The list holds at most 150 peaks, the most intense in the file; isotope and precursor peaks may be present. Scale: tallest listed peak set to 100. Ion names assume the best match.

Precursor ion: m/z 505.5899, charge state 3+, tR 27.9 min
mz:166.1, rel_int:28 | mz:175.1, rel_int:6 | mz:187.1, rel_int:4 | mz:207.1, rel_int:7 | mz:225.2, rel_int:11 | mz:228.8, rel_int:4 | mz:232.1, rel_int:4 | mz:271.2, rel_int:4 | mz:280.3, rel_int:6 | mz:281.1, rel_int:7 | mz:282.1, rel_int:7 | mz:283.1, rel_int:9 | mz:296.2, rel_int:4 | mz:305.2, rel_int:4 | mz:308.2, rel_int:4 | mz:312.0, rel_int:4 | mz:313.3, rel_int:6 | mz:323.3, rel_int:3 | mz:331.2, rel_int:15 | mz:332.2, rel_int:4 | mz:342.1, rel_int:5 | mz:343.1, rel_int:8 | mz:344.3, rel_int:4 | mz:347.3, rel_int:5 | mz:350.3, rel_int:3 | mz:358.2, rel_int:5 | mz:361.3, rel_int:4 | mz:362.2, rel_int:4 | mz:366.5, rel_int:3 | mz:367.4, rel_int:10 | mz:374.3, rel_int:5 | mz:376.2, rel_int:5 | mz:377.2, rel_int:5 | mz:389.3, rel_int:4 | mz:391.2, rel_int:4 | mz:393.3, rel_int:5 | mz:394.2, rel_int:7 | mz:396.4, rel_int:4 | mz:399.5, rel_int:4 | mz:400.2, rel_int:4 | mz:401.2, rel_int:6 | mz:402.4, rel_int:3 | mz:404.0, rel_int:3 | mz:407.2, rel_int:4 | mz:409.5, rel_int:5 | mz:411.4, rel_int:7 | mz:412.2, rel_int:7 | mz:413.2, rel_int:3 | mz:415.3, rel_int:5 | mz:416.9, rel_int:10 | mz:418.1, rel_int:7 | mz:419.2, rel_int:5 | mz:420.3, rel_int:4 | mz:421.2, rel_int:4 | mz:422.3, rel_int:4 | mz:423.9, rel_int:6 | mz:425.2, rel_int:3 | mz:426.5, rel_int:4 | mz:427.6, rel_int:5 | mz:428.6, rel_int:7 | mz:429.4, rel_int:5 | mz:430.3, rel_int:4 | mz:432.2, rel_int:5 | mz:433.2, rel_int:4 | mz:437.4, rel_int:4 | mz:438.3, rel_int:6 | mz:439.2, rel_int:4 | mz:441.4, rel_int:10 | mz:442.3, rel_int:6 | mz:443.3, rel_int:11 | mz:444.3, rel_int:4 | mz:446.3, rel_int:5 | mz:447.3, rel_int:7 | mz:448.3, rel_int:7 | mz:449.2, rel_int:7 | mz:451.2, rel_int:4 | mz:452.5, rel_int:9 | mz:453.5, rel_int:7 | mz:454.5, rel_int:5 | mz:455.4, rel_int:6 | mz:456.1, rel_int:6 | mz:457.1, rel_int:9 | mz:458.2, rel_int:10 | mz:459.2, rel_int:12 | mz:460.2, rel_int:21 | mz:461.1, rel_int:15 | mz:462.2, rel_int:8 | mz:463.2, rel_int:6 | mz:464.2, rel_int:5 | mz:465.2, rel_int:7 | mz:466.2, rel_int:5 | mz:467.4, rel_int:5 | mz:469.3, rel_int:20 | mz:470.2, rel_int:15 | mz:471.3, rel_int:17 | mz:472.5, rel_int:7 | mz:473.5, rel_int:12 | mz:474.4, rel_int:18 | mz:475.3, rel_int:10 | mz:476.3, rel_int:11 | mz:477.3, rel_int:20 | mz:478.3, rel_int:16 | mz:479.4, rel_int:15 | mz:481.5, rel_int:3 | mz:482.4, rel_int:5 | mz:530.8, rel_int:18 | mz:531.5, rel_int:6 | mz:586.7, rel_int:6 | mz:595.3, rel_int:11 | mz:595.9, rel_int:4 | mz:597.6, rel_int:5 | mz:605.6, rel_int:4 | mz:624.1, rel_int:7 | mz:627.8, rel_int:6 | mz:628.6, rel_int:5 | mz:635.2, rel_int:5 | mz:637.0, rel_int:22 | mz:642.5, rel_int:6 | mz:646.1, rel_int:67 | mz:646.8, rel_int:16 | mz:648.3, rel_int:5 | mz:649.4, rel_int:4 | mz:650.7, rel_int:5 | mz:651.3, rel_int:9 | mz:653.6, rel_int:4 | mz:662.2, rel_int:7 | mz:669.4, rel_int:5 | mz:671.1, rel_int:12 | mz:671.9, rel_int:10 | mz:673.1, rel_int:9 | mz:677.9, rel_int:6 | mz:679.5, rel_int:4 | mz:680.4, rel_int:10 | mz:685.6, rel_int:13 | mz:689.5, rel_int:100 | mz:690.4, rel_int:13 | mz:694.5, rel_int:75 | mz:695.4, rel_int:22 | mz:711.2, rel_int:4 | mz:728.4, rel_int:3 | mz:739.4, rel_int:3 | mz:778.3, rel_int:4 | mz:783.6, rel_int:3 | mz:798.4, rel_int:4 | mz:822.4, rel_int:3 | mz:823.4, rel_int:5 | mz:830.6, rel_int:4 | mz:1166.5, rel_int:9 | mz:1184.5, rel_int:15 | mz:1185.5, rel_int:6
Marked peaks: 175.1 = y1, 331.2 = y2, 166.1 = y2^2+, 446.3 = y3, 283.1 = y7^3+, 474.4 = y8^2+, 530.8 = y9^2+, 595.3 = y10^2+, 646.1 = y11^2+, 689.5 = y12^2+, 460.2 = y12^3+, 225.2 = b2, 669.4 = b6, 1184.5 = b11, 671.1 = b12^2+, 637.0 = y11-18^2+, 651.3 = b6-18, 1166.5 = b11-18, 1185.5 = b11 isotope
Sequences that fit:
#1 HSTELTTGEIDRR | almost certain
Elemental formula: C61H103N21O24
Intensity explained: 30%
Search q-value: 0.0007
Source protein: Flagellar attachment zone protein 1 (TCDM_07343, V5BAB9)
Precursor neutral mass: 1513.748 Da
Order not shown by the fragments: T7-I10

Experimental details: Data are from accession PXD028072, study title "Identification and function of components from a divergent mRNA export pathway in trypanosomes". The sample originates from Trypanosoma cruzi Dm28c. Recorded for this sample: strain: Dm28c; genotype: wild type. enzyme=trypsin. Acquisition was done on LTQ Orbitrap XL ETD. MS2 resolution: low (0.5 m/z tolerance).